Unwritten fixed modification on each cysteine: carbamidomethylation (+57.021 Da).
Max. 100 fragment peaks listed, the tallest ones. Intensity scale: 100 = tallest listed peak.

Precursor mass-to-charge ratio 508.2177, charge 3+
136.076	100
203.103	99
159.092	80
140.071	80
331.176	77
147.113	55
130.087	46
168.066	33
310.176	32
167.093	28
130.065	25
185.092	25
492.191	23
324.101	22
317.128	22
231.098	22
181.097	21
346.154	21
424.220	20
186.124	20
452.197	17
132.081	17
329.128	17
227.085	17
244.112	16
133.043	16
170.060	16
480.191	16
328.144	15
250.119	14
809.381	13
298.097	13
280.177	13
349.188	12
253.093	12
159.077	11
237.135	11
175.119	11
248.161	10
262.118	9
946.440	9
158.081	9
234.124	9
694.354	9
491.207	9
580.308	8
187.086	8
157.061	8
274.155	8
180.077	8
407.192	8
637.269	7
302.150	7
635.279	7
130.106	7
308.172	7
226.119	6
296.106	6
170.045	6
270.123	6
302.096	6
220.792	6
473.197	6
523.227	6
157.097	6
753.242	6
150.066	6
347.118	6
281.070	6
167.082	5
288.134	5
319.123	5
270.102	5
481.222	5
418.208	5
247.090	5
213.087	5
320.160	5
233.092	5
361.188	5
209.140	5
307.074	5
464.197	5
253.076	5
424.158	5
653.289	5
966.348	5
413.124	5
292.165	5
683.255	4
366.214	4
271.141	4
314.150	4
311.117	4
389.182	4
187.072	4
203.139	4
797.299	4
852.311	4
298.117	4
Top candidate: TEWCHDNGVNYK (almost certain, 99%)
Modifications: only the fixed ones
Elemental formula: C65H91N19O22S
Precursor mass error: +0.4 ppm
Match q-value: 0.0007
Organism: Equus caballus
Neutral mass: 1521.631 Da
Annotation:
mz,ion
130.087,y1-NH3
133.043,immonium C(cam)
136.076,immonium Y
147.113,y1
159.092,immonium W
203.103,a2
213.087,b2-H2O
231.098,b2
271.141,NGV internal
292.165,y2-H2O
310.176,y2
389.182,a3
407.192,y3-NH3
413.124,CHD internal
424.158,HDNG internal
424.220,y3
580.308,y5
694.354,y6
809.381,y7
946.440,y8

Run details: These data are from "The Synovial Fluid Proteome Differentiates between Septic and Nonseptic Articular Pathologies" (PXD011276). The material is from Equus caballus. Conditions of this sample: material: synovial fluid; health: osteoarthritis; extract: ProteoMiner low-abundance protein enrichment, on-bead tryptic digest. Peptides were generated by digestion with trypsin. Tandem mass spectra were obtained on Q Exactive.